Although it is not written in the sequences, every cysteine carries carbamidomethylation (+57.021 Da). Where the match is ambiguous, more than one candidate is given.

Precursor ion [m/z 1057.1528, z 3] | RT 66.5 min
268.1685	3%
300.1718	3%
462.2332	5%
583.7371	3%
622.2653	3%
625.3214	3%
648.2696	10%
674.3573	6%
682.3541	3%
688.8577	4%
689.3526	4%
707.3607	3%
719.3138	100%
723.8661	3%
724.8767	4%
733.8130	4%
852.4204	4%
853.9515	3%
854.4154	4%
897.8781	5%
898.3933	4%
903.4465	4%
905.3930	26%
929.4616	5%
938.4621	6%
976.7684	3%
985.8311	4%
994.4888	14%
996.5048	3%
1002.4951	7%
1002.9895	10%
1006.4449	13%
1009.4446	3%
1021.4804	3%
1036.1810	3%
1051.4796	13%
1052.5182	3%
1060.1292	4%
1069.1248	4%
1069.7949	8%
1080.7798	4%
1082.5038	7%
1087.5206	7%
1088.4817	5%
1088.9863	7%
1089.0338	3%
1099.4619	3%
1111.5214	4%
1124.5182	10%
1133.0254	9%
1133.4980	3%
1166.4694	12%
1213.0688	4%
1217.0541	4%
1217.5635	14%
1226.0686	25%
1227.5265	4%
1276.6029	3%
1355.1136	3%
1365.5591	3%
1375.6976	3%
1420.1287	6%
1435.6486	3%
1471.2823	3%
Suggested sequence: LWWVQHGSPQGVAQETAQCTWPCETGR 99%
Theoretical neutral mass: 3168.4294 Da
Error: +2.3 ppm
Backbone bonds with an ion: 14 of 26
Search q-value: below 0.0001
Residues the ladder does not order: L1-W2, W3-S8, P9-G11, Q14-E15, E24-R27
Fragment matches: 719.3138 = y6 | 905.3930 = y7 | 1226.0686 = b21²⁺ | 1217.5635 = b21-NH3²⁺ | 994.4888 = b8 | 1051.4796 = p-NH3³⁺ | 1006.4449 = y8 | 1166.4694 = y9 | 1002.9895 = b18²⁺ M+1 | 1124.5182 = b20-NH3²⁺ | 1133.0254 = b20²⁺ | 1082.5038 = b19²⁺ | 1088.9863 = y19²⁺ M+1 | 1002.4951 = b18²⁺ | 938.4621 = b17²⁺ | 897.8781 = y15²⁺ | 462.2332 = y4 | 929.4616 = b17-H2O²⁺ | 1088.4817 = y19²⁺ | 733.8130 = y12²⁺ | 852.4204 = b15²⁺ | 1217.0541 = b21-H2O²⁺ | 723.8661 = b13²⁺ | 1375.6976 = b12 | 300.1718 = b2 | 1276.6029 = b11 | 1365.5591 = y11 | 622.2653 = y5 | 1435.6486 = y25²⁺ | 583.7371 = y9²⁺

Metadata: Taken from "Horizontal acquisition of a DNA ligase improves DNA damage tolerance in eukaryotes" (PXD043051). Sample source (organism): Adineta vaga. Proteins were subjected to digestion with trypsin. Instrument of acquisition: timsTOF Pro.